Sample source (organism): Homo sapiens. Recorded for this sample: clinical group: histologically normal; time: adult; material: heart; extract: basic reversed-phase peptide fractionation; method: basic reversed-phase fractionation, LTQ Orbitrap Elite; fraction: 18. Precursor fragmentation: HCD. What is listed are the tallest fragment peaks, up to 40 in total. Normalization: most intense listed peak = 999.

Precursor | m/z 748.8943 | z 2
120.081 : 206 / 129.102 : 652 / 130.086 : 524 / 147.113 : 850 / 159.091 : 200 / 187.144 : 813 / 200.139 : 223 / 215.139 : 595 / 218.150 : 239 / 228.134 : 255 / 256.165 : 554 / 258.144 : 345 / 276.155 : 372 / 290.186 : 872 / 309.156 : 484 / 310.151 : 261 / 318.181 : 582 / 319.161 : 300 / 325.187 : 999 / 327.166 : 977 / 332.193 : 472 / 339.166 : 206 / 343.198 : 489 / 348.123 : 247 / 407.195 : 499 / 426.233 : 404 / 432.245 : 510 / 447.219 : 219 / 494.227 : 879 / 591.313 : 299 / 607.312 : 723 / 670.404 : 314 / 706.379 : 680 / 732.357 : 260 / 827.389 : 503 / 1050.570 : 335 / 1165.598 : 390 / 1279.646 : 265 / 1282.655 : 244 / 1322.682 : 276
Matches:
* TLLWRPPADDGGAK 90%
Molecular formula: C67H105N19O20; Monoisotopic mass: 1495.7783 Da; Matched intensity: 39%; Cleavages seen: 6 of 13; From protein: Titin (TTN, Q8WZ42); Species: Homo sapiens; Precursor neutral mass: 1495.774 Da; Residues the ladder does not order: T1-L2, L3-R5, P6-D9
Matched peaks:
m/z 147.11: y1
m/z 187.14: a2
m/z 129.10: y1-18
m/z 215.14: b2
m/z 130.09: y1-17
m/z 827.39: y9
m/z 332.19: y4
m/z 1165.60: b10
m/z 258.14: y3-17
m/z 1050.57: b9
m/z 670.40: b5
m/z 1279.65: b12
m/z 1282.66: y12
m/z 218.15: y2
m/z 200.14: y2-18
m/z 447.22: y5
m/z 159.09: imm W